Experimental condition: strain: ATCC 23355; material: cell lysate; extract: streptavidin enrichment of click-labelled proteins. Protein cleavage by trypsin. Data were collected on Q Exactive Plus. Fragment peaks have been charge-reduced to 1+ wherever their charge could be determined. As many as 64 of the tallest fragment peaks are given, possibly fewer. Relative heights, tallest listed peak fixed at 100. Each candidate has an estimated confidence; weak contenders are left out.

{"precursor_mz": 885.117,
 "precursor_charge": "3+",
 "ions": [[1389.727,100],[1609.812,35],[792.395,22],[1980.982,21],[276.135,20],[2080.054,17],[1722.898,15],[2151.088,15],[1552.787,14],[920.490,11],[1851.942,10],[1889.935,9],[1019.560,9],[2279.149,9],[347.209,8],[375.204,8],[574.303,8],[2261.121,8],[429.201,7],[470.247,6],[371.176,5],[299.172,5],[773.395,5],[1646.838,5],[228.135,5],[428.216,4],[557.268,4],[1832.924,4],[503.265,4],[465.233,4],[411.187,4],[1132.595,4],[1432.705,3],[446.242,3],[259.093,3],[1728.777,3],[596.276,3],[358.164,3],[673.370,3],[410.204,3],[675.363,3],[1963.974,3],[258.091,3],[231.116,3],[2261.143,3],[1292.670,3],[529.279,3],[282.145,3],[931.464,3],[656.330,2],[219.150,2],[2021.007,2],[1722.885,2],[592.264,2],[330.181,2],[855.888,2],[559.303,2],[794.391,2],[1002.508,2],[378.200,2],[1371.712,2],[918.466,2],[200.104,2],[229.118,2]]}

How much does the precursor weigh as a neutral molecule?
A neutral mass of 2652.329 Da follows from (m/z − 1.00728) × 3.

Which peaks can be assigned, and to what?
200.104: QA internal; 228.135: VQ internal; 229.118: VE internal; 231.116: VM internal; 258.091: PC(cam) internal; 259.093: EE internal; 276.135: b3; 299.172: VQA internal; 347.209: a4; 358.164: VEE internal; 371.176: PC(cam)I internal; 375.204: b4; 378.200: y4; 428.216: QAVE internal; 429.201: AVEE internal; 446.242: FVQA internal; 465.233: y5; 470.247: PC(cam)IV internal; 503.265: b5; 574.303: b6; 596.276: y6; 673.370: b7; 792.395: y8; 920.490: y9; 931.464: b9; 1019.560: y10; 1292.670: y12; 1371.712: y13-H2O; 1389.727: y13; 1552.787: y14; 1609.812: y15; 1722.898: y16; 1851.942: y17; 1963.974: y18-NH3; 1980.982: y18; 2080.054: y19; 2151.088: y20; 2261.121: y21-H2O; 2279.149: y21

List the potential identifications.
AGFVQAVEEIGYPC(cam)IVKPVMSSSGK
Reliability: 99%
Other possibilities: none

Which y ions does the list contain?
y4, y5, y6, y8, y9, y10, y12, y13, y14, y15, y16, y17, y18, y19, y20 and y21.

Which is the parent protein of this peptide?
Formate-dependent phosphoribosylglycinamide formyltransferase (purT, A0A7H8UFW8), residues 139 to 163.

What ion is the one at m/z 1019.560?
m/z 1019.560 is assigned as y10, that is, the last 10 residues (VKPVMSSSGK), charge 1+.